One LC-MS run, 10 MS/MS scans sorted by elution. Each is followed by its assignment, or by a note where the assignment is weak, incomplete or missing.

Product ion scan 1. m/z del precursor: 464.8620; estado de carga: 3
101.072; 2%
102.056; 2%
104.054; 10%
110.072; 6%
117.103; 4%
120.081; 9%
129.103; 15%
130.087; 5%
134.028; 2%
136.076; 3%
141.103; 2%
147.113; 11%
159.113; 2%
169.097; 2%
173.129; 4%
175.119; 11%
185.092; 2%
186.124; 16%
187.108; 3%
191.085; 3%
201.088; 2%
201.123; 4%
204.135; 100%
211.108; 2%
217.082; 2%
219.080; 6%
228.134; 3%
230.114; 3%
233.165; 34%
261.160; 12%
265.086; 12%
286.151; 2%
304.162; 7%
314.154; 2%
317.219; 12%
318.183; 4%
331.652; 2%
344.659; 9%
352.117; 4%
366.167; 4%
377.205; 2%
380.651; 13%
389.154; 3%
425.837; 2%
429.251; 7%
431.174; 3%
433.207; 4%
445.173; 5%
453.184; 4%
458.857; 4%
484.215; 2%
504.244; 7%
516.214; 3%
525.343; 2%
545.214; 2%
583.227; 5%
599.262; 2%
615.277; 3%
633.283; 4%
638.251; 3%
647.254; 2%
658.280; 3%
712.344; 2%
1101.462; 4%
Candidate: VQHELDEAEER + a calcium ion in place of two protons (+37.947 Da) (site open), probability 0.90
Precursor neutral mass: 1391.564 Da
Explained peaks:
m/z 175.119: y1
m/z 304.162: y2
m/z 433.207: y3
m/z 504.244: y4
m/z 633.283: y5
m/z 583.227: y9^2
m/z 389.154: y9^3
m/z 647.254: y10^2
m/z 228.134: b2
m/z 380.651: b6^2
m/z 445.173: b7^2
m/z 545.214: b9^2
m/z 286.151: y2-18
m/z 615.277: y5-18
m/z 638.251: y10-18^2
m/z 211.108: b2-17
m/z 458.857: parent-18^3
m/z 101.072: Q immonium
m/z 102.056: E immonium
m/z 110.072: H immonium

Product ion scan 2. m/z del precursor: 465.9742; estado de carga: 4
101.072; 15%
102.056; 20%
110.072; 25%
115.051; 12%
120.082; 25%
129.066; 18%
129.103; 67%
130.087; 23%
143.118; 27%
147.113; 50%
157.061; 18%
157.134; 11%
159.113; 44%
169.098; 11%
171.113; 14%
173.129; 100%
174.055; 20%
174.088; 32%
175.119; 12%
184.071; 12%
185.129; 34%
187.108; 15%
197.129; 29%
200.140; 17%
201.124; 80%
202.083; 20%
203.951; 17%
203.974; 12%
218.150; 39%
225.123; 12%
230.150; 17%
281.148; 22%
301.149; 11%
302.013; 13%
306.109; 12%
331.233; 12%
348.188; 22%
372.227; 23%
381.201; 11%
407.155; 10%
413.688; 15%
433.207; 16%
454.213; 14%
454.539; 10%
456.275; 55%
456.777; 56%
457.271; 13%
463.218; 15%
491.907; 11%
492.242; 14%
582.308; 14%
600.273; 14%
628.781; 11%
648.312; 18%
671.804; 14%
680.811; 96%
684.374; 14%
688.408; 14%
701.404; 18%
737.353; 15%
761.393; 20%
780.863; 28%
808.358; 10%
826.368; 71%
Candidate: NSVSLSW[Dioxidation]TKPEHDGGSK, probability 0.85 or something unlisted, probability 0.15
Theoretical neutral mass: 1859.8650 Da; Mass error: +1.5 ppm; Backbone bonds with an ion: 9 of 16; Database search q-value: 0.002; Organism: Homo sapiens; Precursor neutral mass: 1859.868 Da; Order not shown by the fragments: N1-S2, S6-K9, P10-E11, G14-S16
Explained peaks:
m/z 147.113: y1
m/z 348.188: y4
m/z 463.218: y5
m/z 600.273: y6
m/z 826.368: y8
m/z 413.688: y8^2
m/z 680.811: y12^2
m/z 454.213: y12^3
m/z 737.353: y13^2
m/z 491.907: y13^3
m/z 780.863: y14^2
m/z 202.083: b2
m/z 301.149: b3
m/z 129.103: y1-18
m/z 130.087: y1-17
m/z 808.358: y8-18
m/z 628.781: y11-17^2
m/z 671.804: y12-18^2
m/z 184.071: b2-18
m/z 174.088: a2
m/z 407.155: internal SW[Dioxidation]T
m/z 102.056: E immonium
m/z 110.072: H immonium
m/z 492.242: y13^3+i

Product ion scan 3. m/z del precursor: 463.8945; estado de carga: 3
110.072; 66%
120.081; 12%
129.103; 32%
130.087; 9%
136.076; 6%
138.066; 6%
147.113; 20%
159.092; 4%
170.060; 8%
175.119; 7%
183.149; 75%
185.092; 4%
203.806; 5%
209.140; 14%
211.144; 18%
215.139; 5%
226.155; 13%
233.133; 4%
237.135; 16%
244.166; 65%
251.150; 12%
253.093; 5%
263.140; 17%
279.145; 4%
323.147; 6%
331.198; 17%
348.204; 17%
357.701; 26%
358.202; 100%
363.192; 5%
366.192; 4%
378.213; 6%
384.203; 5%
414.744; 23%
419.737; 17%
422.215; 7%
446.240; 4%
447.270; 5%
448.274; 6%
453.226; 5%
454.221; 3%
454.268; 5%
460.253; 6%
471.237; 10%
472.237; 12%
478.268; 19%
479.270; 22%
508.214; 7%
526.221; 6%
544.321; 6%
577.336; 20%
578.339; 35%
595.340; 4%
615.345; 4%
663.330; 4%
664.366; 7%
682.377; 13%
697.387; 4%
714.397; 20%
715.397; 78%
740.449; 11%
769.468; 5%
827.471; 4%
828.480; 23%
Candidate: HDSVSLTW[Trp->Kynurenin]TDPK, probability 0.30 or something unlisted, probability 0.70
Precursor neutral mass: 1388.662 Da
Explained peaks:
m/z 147.113: y1
m/z 244.166: y2
m/z 253.093: b2
m/z 526.221: b5
m/z 129.103: y1-18
m/z 130.087: y1-17
m/z 226.155: y2-18
m/z 508.214: b5-18
m/z 110.072: H immonium
m/z 159.092: W immonium

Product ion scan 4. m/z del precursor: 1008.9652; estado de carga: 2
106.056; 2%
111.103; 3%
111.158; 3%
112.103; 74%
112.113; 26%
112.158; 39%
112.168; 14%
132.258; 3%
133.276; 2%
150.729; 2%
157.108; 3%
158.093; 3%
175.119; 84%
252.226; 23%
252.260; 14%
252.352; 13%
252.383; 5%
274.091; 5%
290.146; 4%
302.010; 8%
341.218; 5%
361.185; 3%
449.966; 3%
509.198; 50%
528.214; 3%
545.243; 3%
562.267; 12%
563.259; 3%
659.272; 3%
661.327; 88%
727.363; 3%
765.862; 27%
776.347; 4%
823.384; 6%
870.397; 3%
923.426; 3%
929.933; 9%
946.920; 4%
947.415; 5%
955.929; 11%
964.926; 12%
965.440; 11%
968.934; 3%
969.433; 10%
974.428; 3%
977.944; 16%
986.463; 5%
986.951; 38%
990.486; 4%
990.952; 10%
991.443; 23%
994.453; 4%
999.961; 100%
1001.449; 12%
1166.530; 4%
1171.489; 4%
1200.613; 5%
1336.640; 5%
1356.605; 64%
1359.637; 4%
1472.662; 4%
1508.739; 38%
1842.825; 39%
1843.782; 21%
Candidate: GTGGVDTAAVGSVFDVSNADR, carrying a sodium ion in place of a proton (+21.982 Da) at an undetermined site, probability 0.90
Organism: Homo sapiens; Precursor neutral mass: 2015.916 Da
Explained peaks:
m/z 175.119: y1
m/z 290.146: y2
m/z 361.185: y3
m/z 562.267: y5
m/z 661.327: y6
m/z 776.347: y7
m/z 923.426: y8
m/z 1166.530: y11
m/z 1336.640: y13
m/z 1508.739: y15
m/z 823.384: y16^2
m/z 929.933: y19^2
m/z 509.198: b6
m/z 1356.605: b15
m/z 1842.825: b20
m/z 157.108: y1-18
m/z 158.093: y1-17
m/z 999.961: parent-18^2

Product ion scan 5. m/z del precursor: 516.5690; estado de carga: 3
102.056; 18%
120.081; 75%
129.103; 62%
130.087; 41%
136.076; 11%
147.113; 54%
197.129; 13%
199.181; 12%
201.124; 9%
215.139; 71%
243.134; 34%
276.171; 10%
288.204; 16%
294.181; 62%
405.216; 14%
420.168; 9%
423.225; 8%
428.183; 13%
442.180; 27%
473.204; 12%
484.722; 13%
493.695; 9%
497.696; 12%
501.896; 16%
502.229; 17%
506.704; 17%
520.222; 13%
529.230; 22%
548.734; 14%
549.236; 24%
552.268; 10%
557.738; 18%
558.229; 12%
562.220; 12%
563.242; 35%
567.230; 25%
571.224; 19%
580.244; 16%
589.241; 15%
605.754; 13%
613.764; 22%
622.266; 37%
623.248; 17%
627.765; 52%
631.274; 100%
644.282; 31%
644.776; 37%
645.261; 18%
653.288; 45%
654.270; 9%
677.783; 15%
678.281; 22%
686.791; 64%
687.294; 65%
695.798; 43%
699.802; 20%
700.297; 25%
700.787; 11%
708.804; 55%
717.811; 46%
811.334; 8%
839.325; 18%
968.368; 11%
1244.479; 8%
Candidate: IEFTPEQIEEFK with a calcium ion in place of two protons (+37.947 Da) (unlocalised), probability 0.90
Organism: Homo sapiens; Precursor neutral mass: 1546.685 Da
Explained peaks:
m/z 147.113: y1
m/z 294.181: y2
m/z 423.225: y3
m/z 552.268: y4
m/z 529.230: y8^2
m/z 653.288: y10^2
m/z 717.811: y11^2
m/z 243.134: b2
m/z 129.103: y1-18
m/z 130.087: y1-17
m/z 276.171: y2-18
m/z 405.216: y3-18
m/z 520.222: y8-18^2
m/z 644.282: y10-18^2
m/z 644.776: y10-17^2
m/z 708.804: y11-18^2
m/z 215.139: a2
m/z 102.056: E immonium
m/z 120.081: F immonium

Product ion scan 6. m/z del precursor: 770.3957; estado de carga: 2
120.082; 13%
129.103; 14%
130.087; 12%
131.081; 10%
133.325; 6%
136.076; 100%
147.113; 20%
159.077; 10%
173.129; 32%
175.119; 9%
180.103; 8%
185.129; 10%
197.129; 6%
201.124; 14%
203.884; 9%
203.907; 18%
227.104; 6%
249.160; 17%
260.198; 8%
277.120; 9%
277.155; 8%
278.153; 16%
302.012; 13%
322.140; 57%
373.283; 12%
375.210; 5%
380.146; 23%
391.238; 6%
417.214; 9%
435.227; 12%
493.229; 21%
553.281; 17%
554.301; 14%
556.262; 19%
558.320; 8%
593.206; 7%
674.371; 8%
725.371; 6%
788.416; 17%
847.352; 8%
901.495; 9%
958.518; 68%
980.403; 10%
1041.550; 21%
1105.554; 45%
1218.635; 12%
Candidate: SAYLM[Oxidation]GLNS[Formyl]ADLLK, probability 0.85 or something unlisted, probability 0.15
Theoretical neutral mass: 1538.7650 Da; Mass error: +7.7 ppm; Backbone bonds with an ion: 10 of 13; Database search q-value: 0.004; Precursor neutral mass: 1538.777 Da; Order not shown by the fragments: S1-A2, S9-D11
Explained peaks:
m/z 147.113: y1
m/z 260.198: y2
m/z 373.283: y3
m/z 674.371: y6
m/z 788.416: y7
m/z 901.495: y8
m/z 958.518: y9
m/z 1105.554: y10
m/z 553.281: y10^2
m/z 1218.635: y11
m/z 159.077: b2
m/z 322.140: b3
m/z 435.227: b4
m/z 129.103: y1-18
m/z 130.087: y1-17
m/z 417.214: b4-18
m/z 131.081: a2
m/z 249.160: internal YL-28
m/z 277.155: internal YL
m/z 136.076: Y immonium

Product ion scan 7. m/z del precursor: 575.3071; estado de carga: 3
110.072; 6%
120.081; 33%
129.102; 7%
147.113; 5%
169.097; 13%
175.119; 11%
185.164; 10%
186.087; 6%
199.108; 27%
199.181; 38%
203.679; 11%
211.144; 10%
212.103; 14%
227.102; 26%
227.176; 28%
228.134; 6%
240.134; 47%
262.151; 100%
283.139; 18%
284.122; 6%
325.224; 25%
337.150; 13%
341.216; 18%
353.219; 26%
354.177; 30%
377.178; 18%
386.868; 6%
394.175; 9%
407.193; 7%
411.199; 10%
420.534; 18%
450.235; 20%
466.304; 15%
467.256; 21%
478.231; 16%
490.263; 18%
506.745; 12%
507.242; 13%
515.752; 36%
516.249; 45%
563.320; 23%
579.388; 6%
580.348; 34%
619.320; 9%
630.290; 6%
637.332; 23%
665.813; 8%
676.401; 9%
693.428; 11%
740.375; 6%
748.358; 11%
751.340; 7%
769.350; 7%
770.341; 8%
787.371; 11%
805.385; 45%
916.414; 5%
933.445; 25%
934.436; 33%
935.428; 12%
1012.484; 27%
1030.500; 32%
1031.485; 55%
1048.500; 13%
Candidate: ILNPAAIPEGQ[Ammonia-loss]FIDSR, probability 0.75 or something unlisted, probability 0.25
Precursor neutral mass: 1722.899 Da
Explained peaks:
m/z 175.119: y1
m/z 262.151: y2
m/z 377.178: y3
m/z 490.263: y4
m/z 637.332: y5
m/z 748.358: y6
m/z 805.385: y7
m/z 934.436: y8
m/z 1031.485: y9
m/z 516.249: y9^2
m/z 227.176: b2
m/z 341.216: b3
m/z 580.348: b6
m/z 693.428: b7
m/z 619.320: y5-18
m/z 787.371: y7-18
m/z 916.414: y8-18
m/z 507.242: y9-18^2
m/z 740.375: y14-18^2
m/z 563.320: b6-17
m/z 676.401: b7-17
m/z 199.181: a2
m/z 169.097: internal PA
m/z 199.108: internal PE-28
m/z 211.144: internal IP
m/z 212.103: internal NP
m/z 227.102: internal PE
m/z 228.134: internal LN
m/z 240.134: internal PAA
m/z 283.139: internal NPA
m/z 284.122: internal PEG
m/z 353.219: internal PAAI
m/z 354.177: internal NPAA
m/z 120.081: F immonium

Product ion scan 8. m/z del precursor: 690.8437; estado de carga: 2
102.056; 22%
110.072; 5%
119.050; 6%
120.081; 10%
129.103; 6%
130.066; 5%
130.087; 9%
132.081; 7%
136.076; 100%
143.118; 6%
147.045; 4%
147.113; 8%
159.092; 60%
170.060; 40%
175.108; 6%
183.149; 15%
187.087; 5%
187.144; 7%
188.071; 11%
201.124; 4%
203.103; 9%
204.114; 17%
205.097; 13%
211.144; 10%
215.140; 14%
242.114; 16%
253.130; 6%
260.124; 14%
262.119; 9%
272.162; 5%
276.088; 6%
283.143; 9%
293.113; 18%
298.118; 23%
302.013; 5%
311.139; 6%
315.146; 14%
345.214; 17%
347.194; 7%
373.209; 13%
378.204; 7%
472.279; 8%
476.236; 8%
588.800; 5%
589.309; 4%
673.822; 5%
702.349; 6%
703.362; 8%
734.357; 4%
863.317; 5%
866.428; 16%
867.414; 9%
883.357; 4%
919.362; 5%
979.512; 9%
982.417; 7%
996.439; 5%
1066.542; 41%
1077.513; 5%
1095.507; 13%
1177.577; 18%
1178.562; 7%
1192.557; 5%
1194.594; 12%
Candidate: WQSIYNLEAEK, probability 0.99
Theoretical neutral mass: 1379.6721 Da; Mass error: +0.5 ppm; Backbone bonds with an ion: 8 of 10; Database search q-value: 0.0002; Organism: Homo sapiens; Precursor neutral mass: 1379.673 Da; Order not shown by the fragments: N6-L7, A9-E10
Explained peaks:
m/z 147.113: y1
m/z 347.194: y3
m/z 476.236: y4
m/z 703.362: y6
m/z 866.428: y7
m/z 979.512: y8
m/z 1066.542: y9
m/z 1194.594: y10
m/z 315.146: b2
m/z 129.103: y1-18
m/z 130.087: y1-17
m/z 1177.577: y10-17
m/z 588.800: y10-18^2
m/z 298.118: b2-17
m/z 201.124: internal SI
m/z 102.056: E immonium
m/z 136.076: Y immonium
m/z 159.092: W immonium

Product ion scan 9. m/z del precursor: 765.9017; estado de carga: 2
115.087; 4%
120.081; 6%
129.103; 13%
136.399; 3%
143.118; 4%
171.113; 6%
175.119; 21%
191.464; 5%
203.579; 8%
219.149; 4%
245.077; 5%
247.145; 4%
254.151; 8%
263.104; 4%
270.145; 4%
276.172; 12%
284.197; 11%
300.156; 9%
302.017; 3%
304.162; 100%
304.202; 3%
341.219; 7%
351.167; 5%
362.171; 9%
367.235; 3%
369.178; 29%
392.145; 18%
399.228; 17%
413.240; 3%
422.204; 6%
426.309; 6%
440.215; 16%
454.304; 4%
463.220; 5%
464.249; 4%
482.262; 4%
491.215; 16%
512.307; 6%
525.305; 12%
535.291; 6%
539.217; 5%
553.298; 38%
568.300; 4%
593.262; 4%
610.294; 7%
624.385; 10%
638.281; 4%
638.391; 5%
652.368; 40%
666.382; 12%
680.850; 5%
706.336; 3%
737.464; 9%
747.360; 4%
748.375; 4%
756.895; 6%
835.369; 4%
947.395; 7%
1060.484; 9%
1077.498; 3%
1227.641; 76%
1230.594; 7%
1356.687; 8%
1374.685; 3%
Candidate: GLLGLLEEMRDER, probability 0.99
Theoretical neutral mass: 1529.7872 Da; Mass error: +1.1 ppm; Backbone bonds with an ion: 8 of 12; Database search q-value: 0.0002; Precursor neutral mass: 1529.789 Da; Order not shown by the fragments: G1-L2, L6-E7, M9-D11
Explained peaks:
m/z 175.119: y1
m/z 304.162: y2
m/z 706.336: y5
m/z 835.369: y6
m/z 1077.498: y8
m/z 680.850: y11^2
m/z 171.113: b2
m/z 284.197: b3
m/z 341.219: b4
m/z 454.304: b5
m/z 1227.641: b11
m/z 1356.687: b12
m/z 947.395: y7-17
m/z 1060.484: y8-17
m/z 143.118: a2
m/z 426.309: a5
m/z 756.895: parent-18^2
m/z 245.077: internal DE
m/z 413.240: internal GLLE

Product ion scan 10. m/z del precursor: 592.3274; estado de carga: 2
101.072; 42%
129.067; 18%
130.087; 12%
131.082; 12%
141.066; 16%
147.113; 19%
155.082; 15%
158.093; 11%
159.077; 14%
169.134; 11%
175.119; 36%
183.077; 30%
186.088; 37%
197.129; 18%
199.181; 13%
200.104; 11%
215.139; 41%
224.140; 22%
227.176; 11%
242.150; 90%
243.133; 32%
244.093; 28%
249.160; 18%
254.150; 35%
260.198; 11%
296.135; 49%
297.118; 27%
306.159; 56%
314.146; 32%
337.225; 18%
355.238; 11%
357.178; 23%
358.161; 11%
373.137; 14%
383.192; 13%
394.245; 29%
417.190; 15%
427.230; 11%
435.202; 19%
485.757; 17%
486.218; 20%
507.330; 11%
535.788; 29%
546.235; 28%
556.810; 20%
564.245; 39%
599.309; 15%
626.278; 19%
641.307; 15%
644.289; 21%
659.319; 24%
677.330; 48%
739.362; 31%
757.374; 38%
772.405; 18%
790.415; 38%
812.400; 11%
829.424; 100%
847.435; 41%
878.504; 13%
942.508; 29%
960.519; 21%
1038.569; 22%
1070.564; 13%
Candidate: no peptide assigned
Precursor neutral mass: 1182.640 Da

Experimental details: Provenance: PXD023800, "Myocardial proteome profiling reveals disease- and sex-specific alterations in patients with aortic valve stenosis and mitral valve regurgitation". The origin of the sample is Homo sapiens. Sample details: run type: pooled QC; method: Q Exactive HF-X, label-free data-dependent acquisition, unfractionated. The peptides result from digestion with trypsin. Precursor fragmentation: HCD.